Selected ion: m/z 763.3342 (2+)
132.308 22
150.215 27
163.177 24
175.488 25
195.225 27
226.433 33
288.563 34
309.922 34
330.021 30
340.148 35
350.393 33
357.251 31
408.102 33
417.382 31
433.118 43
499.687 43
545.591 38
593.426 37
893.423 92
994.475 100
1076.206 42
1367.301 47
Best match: DSDDVTPSSSSSSVR
Estimated probability: 60%
Alternative assignments: other (confidence 40%)
Observed mass: 1524.654 Da
Fragment ions: 433.118 b4, 893.423 y9, 994.475 y10

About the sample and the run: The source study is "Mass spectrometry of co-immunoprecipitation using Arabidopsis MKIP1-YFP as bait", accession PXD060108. The sample comes from Arabidopsis thaliana. The protease here was trypsin. Spectra from Q Exactive. Peaks come from MaxQuant's processed lists, in which most multiply charged fragments are given as 1+.